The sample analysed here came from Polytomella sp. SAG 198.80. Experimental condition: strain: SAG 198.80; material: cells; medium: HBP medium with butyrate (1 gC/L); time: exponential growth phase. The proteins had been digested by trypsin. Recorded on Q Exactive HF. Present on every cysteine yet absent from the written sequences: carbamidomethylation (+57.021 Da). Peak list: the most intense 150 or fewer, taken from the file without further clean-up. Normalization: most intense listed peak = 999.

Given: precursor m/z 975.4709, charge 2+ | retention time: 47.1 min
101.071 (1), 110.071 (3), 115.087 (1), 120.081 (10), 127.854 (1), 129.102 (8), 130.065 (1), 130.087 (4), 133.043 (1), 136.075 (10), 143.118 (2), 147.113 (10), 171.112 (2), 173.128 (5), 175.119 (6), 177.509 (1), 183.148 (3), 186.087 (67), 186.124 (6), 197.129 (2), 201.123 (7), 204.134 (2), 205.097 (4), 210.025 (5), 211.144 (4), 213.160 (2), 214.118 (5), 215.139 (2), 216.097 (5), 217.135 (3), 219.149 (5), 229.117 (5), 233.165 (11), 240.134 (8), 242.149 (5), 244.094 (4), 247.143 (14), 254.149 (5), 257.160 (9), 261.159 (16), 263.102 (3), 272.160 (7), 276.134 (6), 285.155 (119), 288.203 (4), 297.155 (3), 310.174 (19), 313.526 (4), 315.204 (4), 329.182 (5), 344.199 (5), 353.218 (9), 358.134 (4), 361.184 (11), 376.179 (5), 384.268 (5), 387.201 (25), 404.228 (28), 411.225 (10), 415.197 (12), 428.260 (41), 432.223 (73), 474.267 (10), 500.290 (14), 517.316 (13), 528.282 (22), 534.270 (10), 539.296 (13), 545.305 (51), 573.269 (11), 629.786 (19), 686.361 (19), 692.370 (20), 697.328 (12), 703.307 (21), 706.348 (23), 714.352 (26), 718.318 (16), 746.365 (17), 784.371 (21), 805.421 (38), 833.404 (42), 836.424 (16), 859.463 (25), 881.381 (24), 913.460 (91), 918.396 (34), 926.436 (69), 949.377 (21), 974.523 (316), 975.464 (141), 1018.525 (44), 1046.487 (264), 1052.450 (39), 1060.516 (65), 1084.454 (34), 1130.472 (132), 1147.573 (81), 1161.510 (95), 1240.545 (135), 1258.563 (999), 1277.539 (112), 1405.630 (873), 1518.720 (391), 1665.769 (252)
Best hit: ANVFIFPDLNTGNNTYK and a sodium ion in place of a proton (+21.982 Da), position not fixed by the fragments (prob. 0.90)
Measured neutral mass: 1948.927 Da
Annotated peaks: F immonium at 120.081 | y1-18 at 129.102 | y1-17 at 130.087 | Y immonium at 136.075 | y1 at 147.113 | b2 at 186.087 | int NV-28 at 186.124 | int NV at 214.118 | int NT at 216.097 | int VF-28 at 219.149 | int FI-28 at 233.165 | int VF at 247.143 | a3 at 257.160 | int FI at 261.159 | b3 at 285.155 | y2 at 310.174 | int LNT at 329.182 | int NVF at 361.184 | a4 at 404.228 | y3 at 411.225 | b4-17 at 415.197 | b4 at 432.223 | int NVFI at 474.267 | b5-17 at 528.282 | b5 at 545.305 | y11^2 at 629.786 | b6 at 692.370 | b8 at 926.436 | precursor^2 at 975.464 | y10 at 1161.510 | y11-18 at 1240.545 | y11 at 1258.563 | y12 at 1405.630 | y13 at 1518.720